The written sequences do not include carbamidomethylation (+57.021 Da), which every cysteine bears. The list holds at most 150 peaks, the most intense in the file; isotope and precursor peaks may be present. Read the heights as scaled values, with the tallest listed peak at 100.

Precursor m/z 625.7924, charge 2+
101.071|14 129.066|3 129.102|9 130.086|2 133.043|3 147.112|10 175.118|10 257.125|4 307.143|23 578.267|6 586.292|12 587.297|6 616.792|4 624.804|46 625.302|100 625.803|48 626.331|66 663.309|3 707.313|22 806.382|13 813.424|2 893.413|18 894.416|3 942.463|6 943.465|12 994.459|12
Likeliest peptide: AGQTSVEACTAR
Confidence: firm
Molecular formula: C48H83N17O20S | Theoretical neutral mass: 1249.5721 Da | Error: -1.5 ppm | Share of listed intensity explained: 25% | Bonds covered: 7 of 11 | Source protein: Long-chain-fatty-acid-CoA ligase (PP_4063, Q88FM6) | Location: 183-194 | Protein's organism: Pseudomonas putida | Order not fixed by the main ion series: A1-G2, A8-A11
Peak identities: 101.071 (a2); 129.066 (b2); 133.043 (C(cam) immonium); 175.118 (y1); 257.125 (b3); 578.267 (y5); 616.792 (prec-H2O²⁺); 707.313 (y6); 806.382 (y7); 893.413 (y8); 894.416 (y8+i); 994.459 (y9)

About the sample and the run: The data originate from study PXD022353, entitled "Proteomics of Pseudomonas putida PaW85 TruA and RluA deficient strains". The sample originates from Pseudomonas putida KT2440. Protein digestion was performed with trypsin. Mass spectrometer: LTQ Orbitrap XL.